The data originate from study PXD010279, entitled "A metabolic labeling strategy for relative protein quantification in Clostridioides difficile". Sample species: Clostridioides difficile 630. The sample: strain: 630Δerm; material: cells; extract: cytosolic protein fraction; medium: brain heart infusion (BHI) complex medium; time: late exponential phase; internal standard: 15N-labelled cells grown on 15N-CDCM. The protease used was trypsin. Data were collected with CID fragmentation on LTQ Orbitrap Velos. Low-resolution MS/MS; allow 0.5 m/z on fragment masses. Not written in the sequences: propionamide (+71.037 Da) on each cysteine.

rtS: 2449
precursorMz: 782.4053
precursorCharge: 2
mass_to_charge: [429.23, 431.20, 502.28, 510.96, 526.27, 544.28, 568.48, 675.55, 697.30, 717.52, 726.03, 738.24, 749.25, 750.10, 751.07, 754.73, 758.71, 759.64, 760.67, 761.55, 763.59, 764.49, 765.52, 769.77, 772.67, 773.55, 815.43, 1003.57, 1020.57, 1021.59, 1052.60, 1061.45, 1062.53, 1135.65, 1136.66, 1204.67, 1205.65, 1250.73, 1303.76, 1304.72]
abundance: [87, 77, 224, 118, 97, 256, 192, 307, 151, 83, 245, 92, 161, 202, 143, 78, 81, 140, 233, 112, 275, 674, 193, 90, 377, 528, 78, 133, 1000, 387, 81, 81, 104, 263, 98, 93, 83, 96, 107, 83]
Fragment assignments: 431.20 (y_4+), 502.28 (y_5+ +A), 1020.57 (y_9+), 510.96 (y_9++), 1135.65 (y_10+ +N[+0.9840]), 568.48 (y_10++), 1250.73 (y_11+ +D), 675.55 (y_12++ +V), 726.03 (y_13++ +T), 429.23 (b_4+), 544.28 (b_5+ +N[+0.9840]), 1062.53 (b_9+), 1204.67 (b_11+ +AA), 1303.76 (b_12+ +V), 1003.57 (y_9-NH3+), 526.27 (b_5-H2O+), 773.55 (precursor-H2O++), 1021.59 (y_9+ isotope), 1136.66 (y_10+ isotope), 1205.65 (b_11+ isotope), 1304.72 (b_12+ isotope)
Rank 1: ITVDN[+0.9840]NKFEAAVNK 0.98
Mods: deamidation on N5
Chemical formula: C68H110N18O24
Precursor mass error: +1.3 ppm
Intensity explained: 58%
Bonds covered: 9 of 13
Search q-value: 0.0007
From protein: Trigger factor (tig, Q180E9)
Residues: 17-30
Species: Clostridioides difficile
Measured neutral mass: 1562.796 Da
Order not shown by the fragments: N6-E9, N13-K14